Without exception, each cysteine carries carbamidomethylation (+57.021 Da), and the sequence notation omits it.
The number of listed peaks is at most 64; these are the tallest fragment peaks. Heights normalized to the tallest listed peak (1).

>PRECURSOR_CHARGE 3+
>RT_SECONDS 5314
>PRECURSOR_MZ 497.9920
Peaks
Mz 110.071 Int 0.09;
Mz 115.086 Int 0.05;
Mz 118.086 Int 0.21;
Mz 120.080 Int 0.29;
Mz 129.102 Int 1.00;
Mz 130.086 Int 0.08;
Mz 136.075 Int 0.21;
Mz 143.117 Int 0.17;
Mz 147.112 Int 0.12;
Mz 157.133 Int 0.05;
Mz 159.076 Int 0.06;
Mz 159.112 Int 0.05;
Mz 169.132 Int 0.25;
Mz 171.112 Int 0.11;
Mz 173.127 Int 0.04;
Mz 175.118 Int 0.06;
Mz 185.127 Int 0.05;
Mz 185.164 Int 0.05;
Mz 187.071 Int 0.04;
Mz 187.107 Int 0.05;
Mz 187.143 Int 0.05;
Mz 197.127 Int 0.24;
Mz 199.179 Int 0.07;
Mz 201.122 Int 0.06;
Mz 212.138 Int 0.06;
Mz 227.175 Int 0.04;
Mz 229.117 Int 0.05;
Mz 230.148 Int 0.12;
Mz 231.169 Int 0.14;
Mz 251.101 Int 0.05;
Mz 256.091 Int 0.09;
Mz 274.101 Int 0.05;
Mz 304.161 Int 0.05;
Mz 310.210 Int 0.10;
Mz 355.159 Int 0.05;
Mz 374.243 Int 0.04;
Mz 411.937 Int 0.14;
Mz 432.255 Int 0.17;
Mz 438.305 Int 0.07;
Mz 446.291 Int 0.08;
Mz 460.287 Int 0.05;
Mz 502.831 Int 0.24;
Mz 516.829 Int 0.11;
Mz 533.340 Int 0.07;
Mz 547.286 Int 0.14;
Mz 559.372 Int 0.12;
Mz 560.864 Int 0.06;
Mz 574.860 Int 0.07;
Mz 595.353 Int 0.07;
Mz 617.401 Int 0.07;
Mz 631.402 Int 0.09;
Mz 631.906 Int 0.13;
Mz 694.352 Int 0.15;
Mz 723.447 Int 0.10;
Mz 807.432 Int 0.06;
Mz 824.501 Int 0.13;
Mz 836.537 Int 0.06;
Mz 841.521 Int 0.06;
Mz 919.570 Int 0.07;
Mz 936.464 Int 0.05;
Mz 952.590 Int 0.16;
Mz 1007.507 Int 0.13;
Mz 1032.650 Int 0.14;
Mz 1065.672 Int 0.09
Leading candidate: TKPRDLIKPVILV (prob. 98%)
PTMs: none
Molecular formula: C70H126N18O17
Monoisotopic mass: 1490.9548 Da
Precursor error: -0.4 ppm
Share of listed intensity explained: 15%
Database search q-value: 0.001
Neutral mass: 1490.954 Da
Order taken from the database: T1-K2, P3-I7, P9-V10
Ion assignments:
118.086,y1
212.138,b2-H2O
230.148,b2
231.169,y2
574.860,b10^2+
631.402,b11^2+
631.906,y11^2+
824.501,b7
952.590,b8

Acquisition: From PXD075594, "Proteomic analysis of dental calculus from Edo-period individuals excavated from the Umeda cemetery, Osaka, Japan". Sample conditions: organism: Homo sapiens; material: dental calculus (archaeological). Digestion enzyme: trypsin. Data were collected with HCD fragmentation on Q Exactive Plus.